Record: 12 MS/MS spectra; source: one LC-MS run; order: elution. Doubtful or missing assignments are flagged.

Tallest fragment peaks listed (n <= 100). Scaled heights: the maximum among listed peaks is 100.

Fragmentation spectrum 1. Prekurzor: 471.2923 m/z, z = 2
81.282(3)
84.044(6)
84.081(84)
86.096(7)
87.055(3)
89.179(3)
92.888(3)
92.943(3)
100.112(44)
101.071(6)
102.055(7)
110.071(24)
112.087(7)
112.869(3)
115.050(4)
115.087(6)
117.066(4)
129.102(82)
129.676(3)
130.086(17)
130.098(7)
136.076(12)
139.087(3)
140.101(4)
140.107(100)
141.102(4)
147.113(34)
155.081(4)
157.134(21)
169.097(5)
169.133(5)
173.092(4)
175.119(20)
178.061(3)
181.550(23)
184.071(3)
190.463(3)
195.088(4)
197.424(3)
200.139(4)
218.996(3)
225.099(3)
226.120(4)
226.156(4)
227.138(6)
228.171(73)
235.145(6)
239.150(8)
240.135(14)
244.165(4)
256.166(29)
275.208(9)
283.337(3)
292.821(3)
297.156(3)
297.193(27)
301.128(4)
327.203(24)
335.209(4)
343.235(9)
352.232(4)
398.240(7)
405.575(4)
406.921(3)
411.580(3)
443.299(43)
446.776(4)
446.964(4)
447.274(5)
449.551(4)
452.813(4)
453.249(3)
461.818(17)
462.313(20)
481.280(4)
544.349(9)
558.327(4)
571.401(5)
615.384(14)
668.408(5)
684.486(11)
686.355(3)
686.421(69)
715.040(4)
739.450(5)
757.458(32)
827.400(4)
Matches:
1. K[Propionyl]AAATPAKK, 0.90
PTMs: propionylation on K1
Chemical formula: C42H76N12O12
Calculated mass: 940.5706 Da
Explained intensity: 52%
Organism: Homo sapiens
Peak annotations: imm. K-NH3 84.081, y1-H2O 129.102, y1-NH3 130.086, y1 147.113, a1 157.134, a2 228.171, b2 256.166, y2 275.208, int(PAK) 297.193, b3 327.203, b4 398.240, y4 443.299, b5-H2O 481.280, y5 544.349, y6 615.384, y7-H2O 668.408, y7 686.421, y8-H2O 739.450, y8 757.458

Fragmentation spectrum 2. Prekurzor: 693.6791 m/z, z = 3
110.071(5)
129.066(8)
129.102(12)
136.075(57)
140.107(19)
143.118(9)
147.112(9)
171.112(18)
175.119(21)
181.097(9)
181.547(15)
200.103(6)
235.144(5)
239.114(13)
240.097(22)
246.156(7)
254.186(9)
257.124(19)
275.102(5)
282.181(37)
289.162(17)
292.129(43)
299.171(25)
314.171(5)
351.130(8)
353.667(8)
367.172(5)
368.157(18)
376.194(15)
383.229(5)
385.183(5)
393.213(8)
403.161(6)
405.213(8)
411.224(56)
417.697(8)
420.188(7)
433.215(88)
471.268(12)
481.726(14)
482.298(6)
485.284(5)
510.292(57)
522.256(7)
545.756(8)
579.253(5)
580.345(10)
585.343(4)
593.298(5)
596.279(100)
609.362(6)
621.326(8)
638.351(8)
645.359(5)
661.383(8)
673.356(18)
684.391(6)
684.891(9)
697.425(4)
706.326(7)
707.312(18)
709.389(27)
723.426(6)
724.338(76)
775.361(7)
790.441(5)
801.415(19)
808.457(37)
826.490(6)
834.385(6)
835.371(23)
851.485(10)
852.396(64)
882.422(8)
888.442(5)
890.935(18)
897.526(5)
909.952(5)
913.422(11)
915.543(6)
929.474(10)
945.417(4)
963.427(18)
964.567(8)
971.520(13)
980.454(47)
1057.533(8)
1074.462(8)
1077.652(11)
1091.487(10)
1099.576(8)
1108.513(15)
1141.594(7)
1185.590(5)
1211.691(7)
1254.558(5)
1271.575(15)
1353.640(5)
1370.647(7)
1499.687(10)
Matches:
1. VAQPK[Propionyl]EVYQQQQYGSGGR, 0.90
PTMs: propionylation on K5
Chemical formula: C90H139N27O30
Calculated mass: 2078.0181 Da
Explained intensity: 74%
Organism: Homo sapiens
Peak annotations: imm. Y 136.075, a2 143.118, b2 171.112, y1 175.119, int(AQ) 200.103, int(PK[Propionyl]-CO) 254.186, int(QQ) 257.124, int(PK[Propionyl]) 282.181, y3 289.162, int(YQ) 292.129, b3 299.171, int(K[Propionyl]E) 314.171, y7-H2O++ 353.667, y4 376.194, int(QQQ) 385.183, int(PK[Propionyl]E-H2O) 393.213, int(PK[Propionyl]E) 411.224, y8-H2O++ 417.697, int(YQQ) 420.188, y5 433.215, y9-H2O++ 481.726, int(PK[Propionyl]EV) 510.292, y10-H2O++ 545.756, y6-NH3 579.253, b5 580.345, y6 596.279, int(PK[Propionyl]EVY) 673.356, y7-H2O 706.326, y7-NH3 707.312, b6 709.389, y7 724.338, b7-H2O 790.441, int(PK[Propionyl]EVYQ) 801.415, b7 808.457, y8-H2O 834.385, y8-NH3 835.371, y8 852.396, y15-NH3++ 882.422, y15++ 890.935, y9-NH3 963.427, b8 971.520, y9 980.454, y10-NH3 1091.487, b9 1099.576, y10 1108.513, y11-NH3 1254.558, y11 1271.575, y12 1370.647, y13 1499.687

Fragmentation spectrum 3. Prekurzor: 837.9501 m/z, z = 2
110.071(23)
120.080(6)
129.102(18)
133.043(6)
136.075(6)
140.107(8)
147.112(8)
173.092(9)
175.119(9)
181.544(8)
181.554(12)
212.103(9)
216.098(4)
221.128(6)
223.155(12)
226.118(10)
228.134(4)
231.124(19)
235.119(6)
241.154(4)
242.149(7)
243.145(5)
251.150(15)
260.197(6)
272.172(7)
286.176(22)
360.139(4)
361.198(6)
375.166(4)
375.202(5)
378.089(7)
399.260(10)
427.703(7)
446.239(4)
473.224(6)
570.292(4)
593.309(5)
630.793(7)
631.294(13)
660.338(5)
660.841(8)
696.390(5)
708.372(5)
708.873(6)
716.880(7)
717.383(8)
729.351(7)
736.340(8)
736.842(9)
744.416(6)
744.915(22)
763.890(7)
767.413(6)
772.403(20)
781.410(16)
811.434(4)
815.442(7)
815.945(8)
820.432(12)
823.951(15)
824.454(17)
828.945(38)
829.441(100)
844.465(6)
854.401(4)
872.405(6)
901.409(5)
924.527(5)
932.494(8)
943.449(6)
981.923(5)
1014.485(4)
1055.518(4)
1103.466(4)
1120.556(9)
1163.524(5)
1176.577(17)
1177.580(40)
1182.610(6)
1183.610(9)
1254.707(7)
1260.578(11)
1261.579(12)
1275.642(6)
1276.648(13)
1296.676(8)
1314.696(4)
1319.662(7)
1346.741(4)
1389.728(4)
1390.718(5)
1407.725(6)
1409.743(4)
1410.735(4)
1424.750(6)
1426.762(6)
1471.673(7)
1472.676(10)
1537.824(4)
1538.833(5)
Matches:
1. TAILVGGMSTQK[Carbamidomethyl]QQR, 0.70
Peak annotations: b2 173.092, y1 175.119, b3 286.176, b4 399.260, y5 744.416, p-H2O++ 828.945, p-NH3++ 829.441, y7 932.494, y9 1120.556, y10 1177.580, y11 1276.648, y12 1389.728

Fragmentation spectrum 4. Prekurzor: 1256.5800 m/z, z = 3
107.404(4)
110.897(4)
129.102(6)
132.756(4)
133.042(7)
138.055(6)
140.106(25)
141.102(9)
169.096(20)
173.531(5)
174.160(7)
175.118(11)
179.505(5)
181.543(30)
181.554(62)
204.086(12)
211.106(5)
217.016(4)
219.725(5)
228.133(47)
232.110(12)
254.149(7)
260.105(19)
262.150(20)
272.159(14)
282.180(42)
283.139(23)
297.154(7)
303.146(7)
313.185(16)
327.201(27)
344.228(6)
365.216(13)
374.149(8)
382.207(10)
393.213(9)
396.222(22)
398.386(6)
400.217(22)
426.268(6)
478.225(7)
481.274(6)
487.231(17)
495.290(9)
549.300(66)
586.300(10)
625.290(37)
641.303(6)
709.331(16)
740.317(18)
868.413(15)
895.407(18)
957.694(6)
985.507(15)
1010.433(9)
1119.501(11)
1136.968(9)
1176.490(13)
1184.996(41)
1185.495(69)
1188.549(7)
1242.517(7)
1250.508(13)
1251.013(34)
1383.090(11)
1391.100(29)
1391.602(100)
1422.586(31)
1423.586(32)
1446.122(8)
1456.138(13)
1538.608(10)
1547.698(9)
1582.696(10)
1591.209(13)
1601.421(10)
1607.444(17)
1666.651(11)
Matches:
1. LNVC[Carbamidomethyl]VSK[Propionyl]QPAIMPGQSYGLEDGSC[Carbamidomethyl]SYKDFSESR via the M+2 peak, 0.35
Peak annotations: imm. C(cam) 133.042, y1 175.118, b2-NH3 211.106, b2 228.133, y2 262.150, int(PAI) 282.180, int(PGQ) 283.139, int(QPA) 297.154, b3 327.201, int(NVC[Carbamidomethyl]) 374.149, int(SK[Propionyl]Q-H2O) 382.207, int(SK[Propionyl]Q) 400.217, y4 478.225, int(K[Propionyl]QPA) 481.274, b4 487.231, b5 586.300, y5 625.290, y6 740.317, y7 868.413, b8 985.507, y21-NH3++ 1176.490, y21++ 1184.996, y21++ M+1 1185.495, y22++ 1250.508, y22++ M+1 1251.013, y25++ 1391.100, y25++ M+1 1391.602, y12 1422.586, y12 M+1 1423.586, y26-H2O++ 1446.122, y14 1666.651

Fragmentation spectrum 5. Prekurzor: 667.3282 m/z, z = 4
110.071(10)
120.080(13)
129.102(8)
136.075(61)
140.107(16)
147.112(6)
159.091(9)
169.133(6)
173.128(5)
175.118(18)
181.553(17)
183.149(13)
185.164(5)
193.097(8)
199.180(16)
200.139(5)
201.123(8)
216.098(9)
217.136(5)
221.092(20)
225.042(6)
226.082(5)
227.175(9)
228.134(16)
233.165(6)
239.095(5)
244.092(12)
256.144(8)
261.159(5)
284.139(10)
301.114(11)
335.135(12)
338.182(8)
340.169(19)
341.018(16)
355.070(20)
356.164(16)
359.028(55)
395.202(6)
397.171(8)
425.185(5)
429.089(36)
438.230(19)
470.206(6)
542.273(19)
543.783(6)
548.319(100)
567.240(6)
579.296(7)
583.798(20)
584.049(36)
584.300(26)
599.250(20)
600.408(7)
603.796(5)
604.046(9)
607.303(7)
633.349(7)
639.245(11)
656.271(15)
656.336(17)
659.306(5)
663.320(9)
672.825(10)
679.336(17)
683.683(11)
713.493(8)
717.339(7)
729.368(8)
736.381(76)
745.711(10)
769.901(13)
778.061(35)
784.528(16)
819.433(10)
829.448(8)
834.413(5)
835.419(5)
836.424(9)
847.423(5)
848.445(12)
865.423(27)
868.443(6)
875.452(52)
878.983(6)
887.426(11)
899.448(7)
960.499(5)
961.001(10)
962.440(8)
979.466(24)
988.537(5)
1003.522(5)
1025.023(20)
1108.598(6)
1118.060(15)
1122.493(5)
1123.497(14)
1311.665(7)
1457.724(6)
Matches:
1. YGNPWEK[Propionyl]ARPEYMLPVHFYGR, 0.90
PTMs: propionylation on K7
Chemical formula: C126H176N32O31S
Calculated mass: 2665.2900 Da
Explained intensity: 35%
Organism: Homo sapiens
Peak annotations: imm. H 110.071, imm. F 120.080, imm. Y 136.075, imm. W 159.091, y1 175.118, a2 193.097, b2 221.092, b3 335.135, y5++ 340.169, y3 395.202, y7++ 438.230, y4 542.273, y14+++ 579.296, y18++++ 583.798, y18++++ M+1 584.049, y18++++ M+2 584.300, y5 679.336, y16+++ 683.683, y17+++ 745.711, y18+++ 778.061, y14++ 868.443, y7 875.452, b14-H2O++ 887.426, y15++ 960.499, y15++ M+1 961.001, y8 988.537, y16++ 1025.023, y17++ 1118.060

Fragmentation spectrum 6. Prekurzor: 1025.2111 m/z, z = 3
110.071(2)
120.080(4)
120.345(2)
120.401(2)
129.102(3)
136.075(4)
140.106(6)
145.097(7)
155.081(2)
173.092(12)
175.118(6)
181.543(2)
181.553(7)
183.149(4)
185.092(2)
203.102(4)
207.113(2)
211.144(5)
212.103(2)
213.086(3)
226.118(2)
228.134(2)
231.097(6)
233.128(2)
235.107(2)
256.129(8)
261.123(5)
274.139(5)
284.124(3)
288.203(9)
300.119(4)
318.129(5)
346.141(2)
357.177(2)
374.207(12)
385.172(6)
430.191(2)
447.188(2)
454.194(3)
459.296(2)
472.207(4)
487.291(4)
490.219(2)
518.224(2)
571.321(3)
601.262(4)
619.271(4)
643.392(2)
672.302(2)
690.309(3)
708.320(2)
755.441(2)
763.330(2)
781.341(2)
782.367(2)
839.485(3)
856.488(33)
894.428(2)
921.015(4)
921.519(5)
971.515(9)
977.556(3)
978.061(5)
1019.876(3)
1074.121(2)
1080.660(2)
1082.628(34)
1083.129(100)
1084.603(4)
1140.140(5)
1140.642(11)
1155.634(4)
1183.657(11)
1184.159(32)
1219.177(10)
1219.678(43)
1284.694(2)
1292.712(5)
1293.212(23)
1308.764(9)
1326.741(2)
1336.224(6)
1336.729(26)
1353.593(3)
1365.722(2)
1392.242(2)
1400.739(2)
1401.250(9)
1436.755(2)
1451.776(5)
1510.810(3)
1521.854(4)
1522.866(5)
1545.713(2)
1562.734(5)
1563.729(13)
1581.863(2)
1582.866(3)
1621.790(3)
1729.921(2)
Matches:
1. TATESFASDPILYRPVAVALDTK[Propionyl]GPEIR, 0.90
PTMs: propionylation on K23
Chemical formula: C138H221N35O44
Calculated mass: 3072.6132 Da
Explained intensity: 40%
Organism: Homo sapiens
Peak annotations: imm. F 120.080, imm. Y 136.075, a2 145.097, b2-H2O 155.081, b2 173.092, y1 175.118, b3-H2O 256.129, b3 274.139, int(GPE) 284.124, y2 288.203, int(SDP) 300.119, int(TES) 318.129, b4-H2O 385.172, b5-H2O 472.207, int(PILY) 487.291, b5 490.219, y5 571.321, b6-H2O 619.271, int(PILYR) 643.392, b7-H2O 690.309, b7 708.320, y6 755.441, y15++ 839.485, y7 856.488, y16++ 921.015, y16++ M+1 921.519, y8 971.515, y17++ 977.556, y17++ M+1 978.061, y19-NH3++ 1074.121, y19++ 1082.628, y9 1084.603, y20++ 1140.140, y20++ M+1 1140.642, y10 1155.634, y21++ 1183.657, y22++ 1219.177, y23++ 1292.712, y24++ 1336.224, y25-NH3++ 1392.242, y25++ 1400.739, y14 1521.854, y14 M+1 1522.866

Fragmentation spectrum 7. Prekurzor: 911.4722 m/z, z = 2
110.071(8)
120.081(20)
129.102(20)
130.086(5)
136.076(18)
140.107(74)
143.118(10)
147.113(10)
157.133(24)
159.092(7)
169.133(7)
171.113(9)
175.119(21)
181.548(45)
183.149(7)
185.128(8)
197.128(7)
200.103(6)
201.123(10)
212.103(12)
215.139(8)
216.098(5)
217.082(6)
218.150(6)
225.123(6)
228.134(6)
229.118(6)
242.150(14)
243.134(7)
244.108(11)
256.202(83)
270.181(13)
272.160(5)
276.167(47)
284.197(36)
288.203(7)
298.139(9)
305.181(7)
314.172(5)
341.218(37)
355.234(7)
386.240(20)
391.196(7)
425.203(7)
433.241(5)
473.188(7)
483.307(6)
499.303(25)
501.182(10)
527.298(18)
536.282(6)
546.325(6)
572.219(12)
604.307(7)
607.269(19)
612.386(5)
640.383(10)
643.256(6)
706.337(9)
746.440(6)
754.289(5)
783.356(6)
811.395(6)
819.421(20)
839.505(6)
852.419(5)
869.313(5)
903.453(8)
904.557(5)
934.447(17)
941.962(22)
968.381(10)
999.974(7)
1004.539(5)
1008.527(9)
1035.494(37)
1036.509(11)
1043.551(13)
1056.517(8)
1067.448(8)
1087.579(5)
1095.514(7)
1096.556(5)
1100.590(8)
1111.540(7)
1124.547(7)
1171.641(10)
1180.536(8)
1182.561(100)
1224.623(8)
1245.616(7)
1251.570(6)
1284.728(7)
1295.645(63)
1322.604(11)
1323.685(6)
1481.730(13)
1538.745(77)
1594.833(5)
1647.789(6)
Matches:
1. K[Propionyl]VGWIFTDLVSEDTR, 0.90
PTMs: propionylation on K1
Chemical formula: C83H128N20O26
Calculated mass: 1820.9309 Da
Explained intensity: 51%
Organism: Homo sapiens
Peak annotations: imm. F 120.081, a1 157.133, imm. W 159.092, y1 175.119, int(DL-CO) 201.123, int(TD) 217.082, int(DL) 229.118, int(GW) 244.108, a2 256.202, y2 276.167, b2 284.197, b3 341.218, y3 391.196, a4 499.303, b4 527.298, y5 607.269, a5 612.386, b5 640.383, y6 706.337, y7 819.421, y8 934.447, y9 1035.494, y10 1182.561, y11 1295.645, y12 1481.730, y13 1538.745

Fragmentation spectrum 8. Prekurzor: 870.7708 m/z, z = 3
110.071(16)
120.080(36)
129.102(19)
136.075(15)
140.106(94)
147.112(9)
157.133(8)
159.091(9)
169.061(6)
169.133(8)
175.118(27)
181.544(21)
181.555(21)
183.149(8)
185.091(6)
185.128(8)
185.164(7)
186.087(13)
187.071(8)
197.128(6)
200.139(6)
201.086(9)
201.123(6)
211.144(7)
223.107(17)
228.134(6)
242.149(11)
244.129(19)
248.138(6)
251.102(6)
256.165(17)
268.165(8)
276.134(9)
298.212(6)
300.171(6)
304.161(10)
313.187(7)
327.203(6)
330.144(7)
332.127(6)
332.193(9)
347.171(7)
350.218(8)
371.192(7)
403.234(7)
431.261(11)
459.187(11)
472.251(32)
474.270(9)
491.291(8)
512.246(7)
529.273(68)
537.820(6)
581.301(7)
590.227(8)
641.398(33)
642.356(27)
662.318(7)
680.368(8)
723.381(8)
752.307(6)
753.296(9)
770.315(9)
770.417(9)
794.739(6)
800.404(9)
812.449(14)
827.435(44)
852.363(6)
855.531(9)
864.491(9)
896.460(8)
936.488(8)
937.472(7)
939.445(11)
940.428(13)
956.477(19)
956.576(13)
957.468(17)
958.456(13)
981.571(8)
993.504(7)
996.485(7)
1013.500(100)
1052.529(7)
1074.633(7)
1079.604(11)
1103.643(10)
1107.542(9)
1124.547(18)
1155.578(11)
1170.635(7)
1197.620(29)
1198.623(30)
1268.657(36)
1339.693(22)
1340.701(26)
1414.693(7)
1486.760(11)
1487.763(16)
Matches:
1. QFAEMYVAK[Propionyl]FAAK[Propionyl]GEGQLGPAER, 0.90
PTMs: propionylation on K9 and propionylation on K13
Chemical formula: C118H180N30O35S
Calculated mass: 2609.2948 Da
Explained intensity: 57%
Organism: Homo sapiens
Peak annotations: imm. F 120.080, imm. Y 136.075, int(GE-H2O) 169.061, y1 175.118, int(GQ) 186.087, int(GE) 187.071, int(AE) 201.086, int(K[Propionyl]G) 242.149, a2 248.138, int(AK[Propionyl]) 256.165, int(LGP) 268.165, b2 276.134, y2 304.161, int(AK[Propionyl]G) 313.187, int(AAK[Propionyl]) 327.203, b3-NH3 330.144, int(AEM) 332.127, int(K[Propionyl]F) 332.193, b3 347.171, int(K[Propionyl]GE) 371.192, int(AK[Propionyl]F) 403.234, b4-NH3 459.187, y4 472.251, int(AK[Propionyl]FA) 474.270, y5-NH3 512.246, y5 529.273, b5-NH3 590.227, y6 642.356, b6-H2O 752.307, b6-NH3 753.296, b6 770.315, y7 770.417, y8 827.435, b7-NH3 852.363, y9-NH3 939.445, b8 940.428, y9 956.477, y10 1013.500, b9 1124.547, y11 1197.620, y11 M+1 1198.623, y12 1268.657, y13 1339.693, y13 M+1 1340.701, y14 1486.760, y14 M+1 1487.763

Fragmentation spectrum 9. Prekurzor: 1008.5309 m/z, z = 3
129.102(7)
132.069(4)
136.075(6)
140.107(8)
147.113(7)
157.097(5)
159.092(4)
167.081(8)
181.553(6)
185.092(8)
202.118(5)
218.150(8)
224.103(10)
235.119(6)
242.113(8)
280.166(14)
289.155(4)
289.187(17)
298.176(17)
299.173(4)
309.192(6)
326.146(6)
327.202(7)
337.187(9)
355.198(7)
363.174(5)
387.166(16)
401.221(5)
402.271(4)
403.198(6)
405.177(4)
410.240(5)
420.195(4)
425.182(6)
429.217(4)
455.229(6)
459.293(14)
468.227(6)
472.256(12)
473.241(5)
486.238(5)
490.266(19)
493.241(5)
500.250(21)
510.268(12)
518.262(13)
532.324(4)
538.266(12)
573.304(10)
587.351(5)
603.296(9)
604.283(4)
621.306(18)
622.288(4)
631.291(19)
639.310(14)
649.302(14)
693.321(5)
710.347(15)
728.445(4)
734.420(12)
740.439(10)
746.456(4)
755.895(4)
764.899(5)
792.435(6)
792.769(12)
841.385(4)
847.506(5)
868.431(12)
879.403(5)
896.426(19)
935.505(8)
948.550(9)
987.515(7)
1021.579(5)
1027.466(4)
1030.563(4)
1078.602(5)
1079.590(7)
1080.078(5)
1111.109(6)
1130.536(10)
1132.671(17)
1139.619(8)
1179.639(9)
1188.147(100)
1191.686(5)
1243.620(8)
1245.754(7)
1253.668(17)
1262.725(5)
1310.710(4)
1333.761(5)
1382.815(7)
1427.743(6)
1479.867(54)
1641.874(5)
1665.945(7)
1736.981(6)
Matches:
1. YGPSLMPGGNK[Propionyl]EAWPHIK[Propionyl]TIFQGIAAK, 0.90
PTMs: propionylation on K11 and propionylation on K18
Chemical formula: C141H215N35O37S
Calculated mass: 3022.5739 Da
Explained intensity: 64%
Organism: Homo sapiens
Peak annotations: y1-H2O 129.102, imm. Y 136.075, y1 147.113, int(PS-CO) 157.097, imm. W 159.092, int(PS-H2O) 167.081, int(PS) 185.092, y2 218.150, int(GPS-H2O) 224.103, int(PH) 235.119, int(GPS) 242.113, int(PSL-H2O) 280.166, y3 289.187, int(PSL) 298.176, int(NK[Propionyl]) 299.173, int(PGGN) 326.146, int(GPSL) 355.198, b4-H2O 387.166, y4 402.271, b4 405.177, int(PSLM) 429.217, y5 459.293, a5 490.266, b5-H2O 500.250, int(PGGNK[Propionyl]) 510.268, b5 518.262, int(PHIK[Propionyl]) 532.324, y6 587.351, a6 621.306, b6-H2O 631.291, int(PGGNK[Propionyl]E) 639.310, b6 649.302, y7 734.420, y13++ 740.439, int(PHIK[Propionyl]TI) 746.456, y8 847.506, y9 948.550, y19++ 1111.109, y10 1132.671, y20++ 1139.619, y21-NH3++ 1179.639, y21++ 1188.147, y11 1245.754, y22++ 1253.668, y12 1382.815, y13 1479.867, y14 1665.945, y15 1736.981

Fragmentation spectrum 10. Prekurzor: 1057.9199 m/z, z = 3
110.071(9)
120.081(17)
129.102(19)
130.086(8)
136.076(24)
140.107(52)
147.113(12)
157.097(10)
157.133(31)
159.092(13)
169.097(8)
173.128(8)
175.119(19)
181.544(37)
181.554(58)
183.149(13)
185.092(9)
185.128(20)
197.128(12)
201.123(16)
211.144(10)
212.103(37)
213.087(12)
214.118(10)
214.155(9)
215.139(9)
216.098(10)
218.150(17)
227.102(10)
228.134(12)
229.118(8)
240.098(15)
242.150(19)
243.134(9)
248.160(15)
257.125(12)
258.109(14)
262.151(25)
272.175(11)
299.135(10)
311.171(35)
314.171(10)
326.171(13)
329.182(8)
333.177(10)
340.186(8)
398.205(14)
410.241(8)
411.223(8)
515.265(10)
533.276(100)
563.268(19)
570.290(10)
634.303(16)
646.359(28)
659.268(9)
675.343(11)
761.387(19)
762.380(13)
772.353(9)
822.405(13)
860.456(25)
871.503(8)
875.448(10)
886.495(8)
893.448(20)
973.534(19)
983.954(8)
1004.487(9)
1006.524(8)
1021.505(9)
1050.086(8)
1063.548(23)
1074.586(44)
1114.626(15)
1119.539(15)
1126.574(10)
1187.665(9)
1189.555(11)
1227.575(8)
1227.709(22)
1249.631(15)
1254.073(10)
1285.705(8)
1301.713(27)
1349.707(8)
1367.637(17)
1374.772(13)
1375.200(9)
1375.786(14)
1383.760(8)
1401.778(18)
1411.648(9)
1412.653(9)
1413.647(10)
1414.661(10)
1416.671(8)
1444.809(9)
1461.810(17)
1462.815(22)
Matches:
1. GVSPEPIHLK[Propionyl]IFSPNVVNLTLVDLPGMTK, 0.90
PTMs: propionylation on K10
Chemical formula: C146H239N35O41S
Calculated mass: 3170.7413 Da
Explained intensity: 37%
Organism: Homo sapiens
Peak annotations: imm. H 110.071, imm. F 120.081, a2 129.102, y1-NH3 130.086, y1 147.113, b2 157.097, y2 248.160, int(SPN) 299.135, int(PNV) 311.171, int(DLP) 326.171, int(NLT) 329.182, int(EPI) 340.186, int(SPNV) 398.205, int(PNVV) 410.241, y5-H2O 515.265, y5 533.276, y6 646.359, y7 761.387, y8 860.456, b16++ 886.495, y9 973.534, y10 1074.586, b10 1114.626, y11 1187.665, b11 1227.709, y12 1301.713, b12 1374.772, b12 M+1 1375.786, y13-NH3 1383.760, b13 1461.810, b13 M+1 1462.815

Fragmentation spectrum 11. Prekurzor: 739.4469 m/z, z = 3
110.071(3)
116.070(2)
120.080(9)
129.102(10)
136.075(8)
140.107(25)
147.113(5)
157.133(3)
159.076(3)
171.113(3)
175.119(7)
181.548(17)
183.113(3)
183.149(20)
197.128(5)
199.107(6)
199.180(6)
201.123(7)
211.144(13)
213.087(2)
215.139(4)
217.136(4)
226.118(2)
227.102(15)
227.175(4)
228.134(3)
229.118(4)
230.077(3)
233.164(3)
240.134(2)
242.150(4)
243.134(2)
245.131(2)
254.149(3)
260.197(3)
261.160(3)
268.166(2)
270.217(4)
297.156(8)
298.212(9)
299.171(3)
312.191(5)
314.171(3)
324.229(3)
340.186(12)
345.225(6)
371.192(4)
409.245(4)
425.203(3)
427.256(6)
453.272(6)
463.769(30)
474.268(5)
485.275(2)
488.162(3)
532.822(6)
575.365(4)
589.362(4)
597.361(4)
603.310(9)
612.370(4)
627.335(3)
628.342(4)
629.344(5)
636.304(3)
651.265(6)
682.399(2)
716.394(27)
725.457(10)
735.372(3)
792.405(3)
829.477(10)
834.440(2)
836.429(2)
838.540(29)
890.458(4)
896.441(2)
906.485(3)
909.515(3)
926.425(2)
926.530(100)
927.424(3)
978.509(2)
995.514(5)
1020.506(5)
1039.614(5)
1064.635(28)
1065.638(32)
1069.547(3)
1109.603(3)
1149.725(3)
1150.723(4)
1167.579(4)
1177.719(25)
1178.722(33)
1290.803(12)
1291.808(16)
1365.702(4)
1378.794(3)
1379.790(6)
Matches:
1. K[Propionyl]LGEKILPEIIPILEEGLR, 0.70
2. KLGEK[Propionyl]ILPEIIPILEEGLR, 0.20
Positional isomers that this scan does not fully resolve.
Organism: Homo sapiens
Peak annotations for the leading candidate: a1 157.133, int(LG) 171.113, y1 175.119, int(LP-CO) 183.149, int(PE-CO) 199.107, int(IL-CO) 199.180, int(LP) 211.144, int(EI-CO) 215.139, int(PE) 227.102, int(IL) 227.175, int(EI) 243.134, a2 270.217, b2 298.212, int(ILP) 324.229, int(LPE) 340.186, y3 345.225, int(ILPE) 453.272, y8++ 463.769, y4 474.268, b9++ 532.822, b10++ 589.362, y5 603.310, b5 612.370, y6 716.394, b6 725.457, y7 829.477, b7 838.540, y8 926.530, y9 1039.614, b9 1064.635, b9 M+1 1065.638, a10 1149.725, a10 M+1 1150.723, b10 1177.719, b10 M+1 1178.722, b11 1290.803, b11 M+1 1291.808, y12 1378.794

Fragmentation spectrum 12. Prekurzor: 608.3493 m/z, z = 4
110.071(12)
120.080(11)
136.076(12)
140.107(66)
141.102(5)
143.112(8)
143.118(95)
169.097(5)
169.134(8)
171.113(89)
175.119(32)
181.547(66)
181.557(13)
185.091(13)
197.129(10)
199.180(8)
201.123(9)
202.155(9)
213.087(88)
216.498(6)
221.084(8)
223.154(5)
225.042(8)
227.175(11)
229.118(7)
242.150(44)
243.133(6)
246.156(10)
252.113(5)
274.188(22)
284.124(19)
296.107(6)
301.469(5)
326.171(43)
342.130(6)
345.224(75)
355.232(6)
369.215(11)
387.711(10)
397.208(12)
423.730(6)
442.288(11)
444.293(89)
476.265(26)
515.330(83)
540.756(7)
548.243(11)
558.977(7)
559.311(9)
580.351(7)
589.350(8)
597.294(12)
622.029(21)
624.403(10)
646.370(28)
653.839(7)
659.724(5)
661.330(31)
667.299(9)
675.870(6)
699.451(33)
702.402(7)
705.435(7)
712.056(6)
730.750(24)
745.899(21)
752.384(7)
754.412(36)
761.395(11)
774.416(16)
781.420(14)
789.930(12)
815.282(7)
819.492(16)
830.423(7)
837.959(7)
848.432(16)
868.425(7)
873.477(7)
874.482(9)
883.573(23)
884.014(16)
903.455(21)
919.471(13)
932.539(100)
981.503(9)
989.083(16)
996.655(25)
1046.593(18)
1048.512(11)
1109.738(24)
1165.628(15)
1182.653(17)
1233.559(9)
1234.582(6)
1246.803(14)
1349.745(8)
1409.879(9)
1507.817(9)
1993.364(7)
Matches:
1. GLAPDLPEDLYHLIK[Propionyl]K[Propionyl]AVAVR, 0.90
PTMs: propionylation on K15 and propionylation on K16
Chemical formula: C113H184N28O31
Calculated mass: 2429.3682 Da
Explained intensity: 60%
Organism: Homo sapiens
Peak annotations: imm. H 110.071, imm. Y 136.076, int(AP-CO) 141.102, a2 143.118, int(AP) 169.097, b2 171.113, y1 175.119, int(PD-CO) 185.091, int(LI-CO) 199.180, int(DL-CO) 201.123, int(PD) 213.087, int(LI) 227.175, int(DL) 229.118, b3 242.150, y2 274.188, int(APD) 284.124, int(PDL) 326.171, int(PED) 342.130, y3 345.224, int(K[Propionyl]AV) 355.232, int(LAPD) 397.208, y7++ 442.288, y4 444.293, y5 515.330, y15+++ 622.029, y16+++ 659.724, b12++ 661.330, y6 699.451, y11++ 705.435, b14++ 774.416, y13++ 819.492, y7 883.573, y14++ 884.014, y15++ 932.539, y16++ 989.083, y8 996.655, y17++ 1046.593, y9 1109.738, y10 1246.803

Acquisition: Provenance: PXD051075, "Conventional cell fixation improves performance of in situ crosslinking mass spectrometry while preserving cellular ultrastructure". Species listed for the study: Escherichia coli and Homo sapiens. The sample: strain: A549; material: cells; treatment: 4% formaldehyde fixation; dose: 1 mM labeling reagent; time: 30 min labeling; medium: Ham's F-12K with 10% FBS. Cleavage enzyme: trypsin. Spectra from Orbitrap Eclipse, fragmentation method HCD.